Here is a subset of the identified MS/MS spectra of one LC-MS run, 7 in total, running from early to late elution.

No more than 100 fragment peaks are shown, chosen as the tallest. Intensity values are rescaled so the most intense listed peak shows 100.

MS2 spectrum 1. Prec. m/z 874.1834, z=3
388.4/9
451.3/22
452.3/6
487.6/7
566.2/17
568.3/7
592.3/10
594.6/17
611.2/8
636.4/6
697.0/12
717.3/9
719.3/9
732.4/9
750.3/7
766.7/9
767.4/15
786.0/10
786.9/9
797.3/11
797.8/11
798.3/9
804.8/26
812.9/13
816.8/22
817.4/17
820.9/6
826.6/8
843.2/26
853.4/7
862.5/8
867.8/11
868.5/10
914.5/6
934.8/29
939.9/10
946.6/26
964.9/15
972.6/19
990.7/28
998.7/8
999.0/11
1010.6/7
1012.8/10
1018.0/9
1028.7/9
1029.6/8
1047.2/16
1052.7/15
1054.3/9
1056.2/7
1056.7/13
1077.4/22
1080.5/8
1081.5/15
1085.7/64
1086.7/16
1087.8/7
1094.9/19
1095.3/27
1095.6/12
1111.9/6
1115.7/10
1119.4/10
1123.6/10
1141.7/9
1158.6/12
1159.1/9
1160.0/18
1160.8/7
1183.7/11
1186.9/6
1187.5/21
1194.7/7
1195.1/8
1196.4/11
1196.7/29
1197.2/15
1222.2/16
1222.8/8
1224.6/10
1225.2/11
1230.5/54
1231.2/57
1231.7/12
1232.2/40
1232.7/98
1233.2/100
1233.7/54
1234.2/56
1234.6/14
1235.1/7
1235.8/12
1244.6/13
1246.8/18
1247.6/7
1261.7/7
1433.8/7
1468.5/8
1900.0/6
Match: [TMTpro]-QK[TMTpro]GQHYSGQK[TMTpro]DK[TMTpro], highly likely, 90%
Backbone bonds with an ion: 7 of 11
Explained peaks: 451.3 -> y(1) | 566.2 -> y(2) | 998.7 -> y(3) | 1183.7 -> y(5) | 1433.8 -> y(7) | 717.3 -> y(7)++ | 786.0 -> y(8)++ | 1094.9 -> y(11)++ | 594.6 -> b(5)++ | 719.3 -> b(7)++ | 1085.7 -> b(11)++ | 868.5 -> p-H2O+++ | 452.3 -> y(1) isotope

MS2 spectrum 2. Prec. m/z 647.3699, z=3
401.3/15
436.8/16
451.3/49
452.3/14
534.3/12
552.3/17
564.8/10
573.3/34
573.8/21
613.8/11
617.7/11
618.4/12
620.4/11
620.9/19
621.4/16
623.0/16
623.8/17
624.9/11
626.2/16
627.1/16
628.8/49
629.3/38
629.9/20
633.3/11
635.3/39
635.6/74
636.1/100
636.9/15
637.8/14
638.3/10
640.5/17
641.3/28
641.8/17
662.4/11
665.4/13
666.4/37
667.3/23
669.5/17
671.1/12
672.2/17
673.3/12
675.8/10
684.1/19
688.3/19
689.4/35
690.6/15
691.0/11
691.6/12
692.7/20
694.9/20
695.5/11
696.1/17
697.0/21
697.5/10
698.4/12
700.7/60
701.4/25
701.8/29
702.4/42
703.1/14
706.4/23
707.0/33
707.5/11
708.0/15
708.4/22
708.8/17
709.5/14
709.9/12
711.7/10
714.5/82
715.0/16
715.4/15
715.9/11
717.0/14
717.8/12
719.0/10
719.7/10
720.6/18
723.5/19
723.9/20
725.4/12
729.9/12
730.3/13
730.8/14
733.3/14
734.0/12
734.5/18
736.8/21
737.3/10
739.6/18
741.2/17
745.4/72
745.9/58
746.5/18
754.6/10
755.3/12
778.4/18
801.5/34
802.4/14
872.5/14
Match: [TMTpro]-NVALVAGDTENTK[TMTpro], highly likely, 90%
Backbone bonds with an ion: 7 of 12
Explained peaks: 451.3 -> y(1) | 552.3 -> y(2) | 666.4 -> y(3) | 702.4 -> b(4) | 801.5 -> b(5) | 872.5 -> b(6) | 573.3 -> b(9)++ | 745.4 -> b(12)++ | 452.3 -> y(1) isotope | 802.4 -> b(5) isotope

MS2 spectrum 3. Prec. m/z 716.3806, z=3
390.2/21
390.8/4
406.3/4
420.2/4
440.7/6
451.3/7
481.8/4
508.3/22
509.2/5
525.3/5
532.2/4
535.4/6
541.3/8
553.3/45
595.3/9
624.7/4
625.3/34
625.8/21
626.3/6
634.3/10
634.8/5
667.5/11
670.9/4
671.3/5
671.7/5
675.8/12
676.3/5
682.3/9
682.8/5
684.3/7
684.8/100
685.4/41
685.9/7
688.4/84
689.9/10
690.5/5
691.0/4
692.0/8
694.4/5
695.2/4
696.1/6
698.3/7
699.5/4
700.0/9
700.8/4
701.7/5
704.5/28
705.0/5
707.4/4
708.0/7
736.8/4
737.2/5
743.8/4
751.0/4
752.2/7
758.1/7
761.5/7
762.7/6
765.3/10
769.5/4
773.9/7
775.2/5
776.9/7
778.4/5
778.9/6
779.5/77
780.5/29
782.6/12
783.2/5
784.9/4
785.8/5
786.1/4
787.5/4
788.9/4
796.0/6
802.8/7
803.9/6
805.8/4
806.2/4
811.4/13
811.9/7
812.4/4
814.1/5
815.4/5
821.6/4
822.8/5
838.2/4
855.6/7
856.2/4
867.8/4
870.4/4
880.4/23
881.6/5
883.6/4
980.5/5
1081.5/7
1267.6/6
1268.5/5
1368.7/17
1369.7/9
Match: [TMTpro]-DPSGATFTWTPSSGK[TMTpro], almost certain, 99%
Backbone bonds with an ion: 9 of 14
Explained peaks: 451.3 -> y(1) | 508.3 -> y(2) | 595.3 -> y(3) | 682.3 -> y(4) | 779.5 -> y(5) | 390.2 -> y(5)++ | 880.4 -> y(6) | 420.2 -> b(1) | 980.5 -> b(7) | 1081.5 -> b(8) | 1267.6 -> b(9) | 634.3 -> b(9)++ | 1368.7 -> b(10) | 684.8 -> b(10)++ | 815.4 -> b(6)-H2O | 625.3 -> b(9)-H2O++ | 675.8 -> b(10)-H2O++ | 811.4 -> b(13)-H2O++ | 509.2 -> y(2) isotope | 780.5 -> y(5) isotope | 881.6 -> y(6) isotope | 1268.5 -> b(9) isotope | 1369.7 -> b(10) isotope

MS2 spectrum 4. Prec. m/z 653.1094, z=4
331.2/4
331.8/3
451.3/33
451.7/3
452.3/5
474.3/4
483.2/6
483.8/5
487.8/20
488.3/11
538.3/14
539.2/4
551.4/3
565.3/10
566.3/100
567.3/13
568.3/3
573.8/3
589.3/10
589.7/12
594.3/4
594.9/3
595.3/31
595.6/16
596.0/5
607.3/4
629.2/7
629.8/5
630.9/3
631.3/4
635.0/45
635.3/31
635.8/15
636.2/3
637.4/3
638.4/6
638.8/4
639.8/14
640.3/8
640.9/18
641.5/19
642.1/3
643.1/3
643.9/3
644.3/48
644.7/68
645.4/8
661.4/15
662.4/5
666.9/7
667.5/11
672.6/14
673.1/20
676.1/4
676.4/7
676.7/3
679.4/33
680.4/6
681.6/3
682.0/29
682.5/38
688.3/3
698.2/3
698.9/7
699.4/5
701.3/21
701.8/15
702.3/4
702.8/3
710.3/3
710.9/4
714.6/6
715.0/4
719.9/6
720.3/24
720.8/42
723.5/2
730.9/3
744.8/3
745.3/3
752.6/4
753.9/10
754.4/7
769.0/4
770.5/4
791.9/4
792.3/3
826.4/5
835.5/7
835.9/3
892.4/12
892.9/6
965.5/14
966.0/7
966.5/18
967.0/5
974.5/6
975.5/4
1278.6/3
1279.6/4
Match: [TMTpro]-YQATQLHLHWSNFLDK[TMTpro], almost certain, 99%
Backbone bonds with an ion: 5 of 15
Explained peaks: 451.3 -> y(1) | 566.3 -> y(2) | 679.4 -> y(3) | 698.9 -> b(9)++ | 892.4 -> b(12)++ | 595.3 -> b(12)+++ | 966.5 -> b(13)++ | 644.7 -> b(13)+++ | 682.5 -> b(14)+++ | 720.8 -> b(15)+++ | 661.4 -> y(3)-H2O | 567.3 -> y(2) isotope | 680.4 -> y(3) isotope

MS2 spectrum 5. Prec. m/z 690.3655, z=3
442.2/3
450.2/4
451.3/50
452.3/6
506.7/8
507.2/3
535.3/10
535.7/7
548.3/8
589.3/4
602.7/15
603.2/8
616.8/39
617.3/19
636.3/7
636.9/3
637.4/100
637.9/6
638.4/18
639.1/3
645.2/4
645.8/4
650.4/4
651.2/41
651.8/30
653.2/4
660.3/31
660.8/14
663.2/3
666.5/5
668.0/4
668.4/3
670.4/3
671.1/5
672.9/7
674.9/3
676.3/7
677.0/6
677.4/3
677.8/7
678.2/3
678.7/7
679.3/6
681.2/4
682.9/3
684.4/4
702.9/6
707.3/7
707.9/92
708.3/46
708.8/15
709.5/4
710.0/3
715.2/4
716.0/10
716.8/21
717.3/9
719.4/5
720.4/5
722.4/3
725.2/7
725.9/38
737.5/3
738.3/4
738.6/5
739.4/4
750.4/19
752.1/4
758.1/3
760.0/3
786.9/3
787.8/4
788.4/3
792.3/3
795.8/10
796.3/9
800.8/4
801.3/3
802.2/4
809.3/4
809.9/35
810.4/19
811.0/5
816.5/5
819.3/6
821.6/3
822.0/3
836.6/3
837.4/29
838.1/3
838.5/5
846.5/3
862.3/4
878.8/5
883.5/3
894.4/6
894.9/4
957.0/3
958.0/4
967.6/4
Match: [TMTpro]-FHMYEGYSLWK[TMTpro], almost certain, 99%
Backbone bonds with an ion: 7 of 10
Explained peaks: 451.3 -> y(1) | 637.4 -> y(2) | 750.4 -> y(3) | 837.4 -> y(4) | 589.3 -> b(2) | 883.5 -> b(4) | 535.3 -> b(6)++ | 616.8 -> b(7)++ | 660.3 -> b(8)++ | 716.8 -> b(9)++ | 810.4 -> b(10)++ | 651.2 -> b(8)-H2O++ | 707.9 -> b(9)-H2O++

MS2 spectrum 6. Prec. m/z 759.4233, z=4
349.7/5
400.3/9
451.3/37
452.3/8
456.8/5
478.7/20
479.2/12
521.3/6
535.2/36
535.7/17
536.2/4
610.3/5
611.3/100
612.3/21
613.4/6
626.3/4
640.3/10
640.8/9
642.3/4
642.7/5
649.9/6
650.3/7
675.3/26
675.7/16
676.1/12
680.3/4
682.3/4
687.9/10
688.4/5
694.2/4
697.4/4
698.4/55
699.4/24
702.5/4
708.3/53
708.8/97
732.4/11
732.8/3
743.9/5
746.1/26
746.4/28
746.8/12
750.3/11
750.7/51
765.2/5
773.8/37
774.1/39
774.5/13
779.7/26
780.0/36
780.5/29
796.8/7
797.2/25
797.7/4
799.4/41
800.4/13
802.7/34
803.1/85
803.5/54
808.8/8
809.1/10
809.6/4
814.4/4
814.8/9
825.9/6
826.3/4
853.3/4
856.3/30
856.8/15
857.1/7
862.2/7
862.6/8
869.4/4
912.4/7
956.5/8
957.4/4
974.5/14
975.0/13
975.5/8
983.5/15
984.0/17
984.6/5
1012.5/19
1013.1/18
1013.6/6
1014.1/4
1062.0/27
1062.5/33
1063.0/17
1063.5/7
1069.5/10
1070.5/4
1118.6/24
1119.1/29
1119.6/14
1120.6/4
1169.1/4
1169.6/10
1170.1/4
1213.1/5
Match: [TMTpro]-HIANTDIPIPTHYFVVLTSC[Carbamidomethyl]K[TMTpro], almost certain, 99%
Backbone bonds with an ion: 10 of 20
Explained peaks: 451.3 -> y(1) | 611.3 -> y(2) | 698.4 -> y(3) | 799.4 -> y(4) | 400.3 -> y(4)++ | 912.4 -> y(5) | 984.0 -> y(14)++ | 626.3 -> b(3) | 956.5 -> b(6) | 478.7 -> b(6)++ | 1069.5 -> b(7) | 535.2 -> b(7)++ | 640.3 -> b(9)++ | 1012.5 -> b(15)++ | 1062.5 -> b(16)++ | 708.3 -> b(16)+++ | 1119.1 -> b(17)++ | 746.4 -> b(17)+++ | 1169.6 -> b(18)++ | 452.3 -> y(1) isotope | 612.3 -> y(2) isotope | 699.4 -> y(3) isotope | 800.4 -> y(4) isotope | 957.4 -> b(6) isotope | 1070.5 -> b(7) isotope

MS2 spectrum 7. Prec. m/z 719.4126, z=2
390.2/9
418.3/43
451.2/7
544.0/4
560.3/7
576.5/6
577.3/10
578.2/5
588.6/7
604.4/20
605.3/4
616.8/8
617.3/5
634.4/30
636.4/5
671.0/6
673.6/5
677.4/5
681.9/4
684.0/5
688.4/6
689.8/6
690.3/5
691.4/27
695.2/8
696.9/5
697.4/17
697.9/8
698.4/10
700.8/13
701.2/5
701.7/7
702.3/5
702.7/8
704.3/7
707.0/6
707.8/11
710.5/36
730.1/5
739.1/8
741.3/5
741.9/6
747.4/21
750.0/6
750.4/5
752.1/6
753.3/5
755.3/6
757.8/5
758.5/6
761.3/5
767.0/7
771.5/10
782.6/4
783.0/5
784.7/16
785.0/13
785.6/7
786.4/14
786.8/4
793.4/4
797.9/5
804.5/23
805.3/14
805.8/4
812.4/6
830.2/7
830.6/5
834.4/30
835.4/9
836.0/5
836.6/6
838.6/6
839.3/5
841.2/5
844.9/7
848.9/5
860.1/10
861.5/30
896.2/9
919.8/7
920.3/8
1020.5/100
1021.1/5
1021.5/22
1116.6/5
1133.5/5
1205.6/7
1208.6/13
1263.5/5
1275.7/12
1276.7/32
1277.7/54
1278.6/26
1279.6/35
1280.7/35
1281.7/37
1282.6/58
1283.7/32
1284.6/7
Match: [TMTpro]-LWSLGPGTFR, almost certain, 99%
Backbone bonds with an ion: 6 of 9
Explained peaks: 577.3 -> y(5) | 634.4 -> y(6) | 747.4 -> y(7) | 834.4 -> y(8) | 1020.5 -> y(9) | 418.3 -> b(1) | 604.4 -> b(2) | 691.4 -> b(3) | 804.5 -> b(4) | 861.5 -> b(5) | 1116.6 -> b(8) | 560.3 -> y(5)-NH3 | 617.3 -> y(6)-NH3 | 786.4 -> b(4)-H2O | 390.2 -> a(1) | 576.5 -> a(2) | 710.5 -> p-H2O++ | 605.3 -> b(2) isotope | 805.3 -> b(4) isotope | 835.4 -> y(8) isotope

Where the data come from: Taxon: Macaca mulatta. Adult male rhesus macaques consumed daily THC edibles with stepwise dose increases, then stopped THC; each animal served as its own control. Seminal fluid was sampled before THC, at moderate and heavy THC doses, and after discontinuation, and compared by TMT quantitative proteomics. Seminal fluid proteins digested on S-Trap micro with trypsin, labelled with TMTpro 18-plex in two plexes with pooled references; 2D reversed-phase fractionation (20 fractions), 140-min LC, Orbitrap Fusion SPS-MS3. Sample conditions: run type: fraction series; material: seminal fluid; mixed conditions: pre-THC, moderate THC, heavy THC and post-discontinuation samples plus pooled reference. Enzyme used for proteolysis: trypsin. Run on Orbitrap Fusion. Fragment masses are of low resolution, good to about 0.5 m/z.